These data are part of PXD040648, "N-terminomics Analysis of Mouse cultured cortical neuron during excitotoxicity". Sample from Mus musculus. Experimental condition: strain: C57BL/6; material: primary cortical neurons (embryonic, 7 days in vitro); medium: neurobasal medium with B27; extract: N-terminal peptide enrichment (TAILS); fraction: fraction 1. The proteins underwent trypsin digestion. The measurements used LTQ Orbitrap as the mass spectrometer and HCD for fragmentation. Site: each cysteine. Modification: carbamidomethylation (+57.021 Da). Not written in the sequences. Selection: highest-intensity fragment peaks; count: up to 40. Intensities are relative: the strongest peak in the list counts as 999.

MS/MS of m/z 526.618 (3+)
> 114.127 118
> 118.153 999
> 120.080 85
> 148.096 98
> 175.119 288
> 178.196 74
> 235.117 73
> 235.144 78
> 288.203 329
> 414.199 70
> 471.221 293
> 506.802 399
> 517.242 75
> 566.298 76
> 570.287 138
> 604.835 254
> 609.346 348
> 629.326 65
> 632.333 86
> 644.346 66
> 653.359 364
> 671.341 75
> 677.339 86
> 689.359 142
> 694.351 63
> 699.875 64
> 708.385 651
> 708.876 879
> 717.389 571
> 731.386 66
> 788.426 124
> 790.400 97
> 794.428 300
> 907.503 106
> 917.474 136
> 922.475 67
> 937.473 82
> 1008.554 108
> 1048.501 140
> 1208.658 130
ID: [Dimethyl]-AGGEAGVTLGQPHLSR (0.40)
Neutral mass: 1576.832 Da
Labelled peaks: [(609.346, "y5+"), (794.428, "y7+"), (471.221, "b6+"), (175.119, "y1+"), (570.287, "b7+"), (1008.554, "y9+"), (907.503, "y8+"), (671.341, "b8+"), (414.199, "b5+"), (731.386, "y15-NH3++")]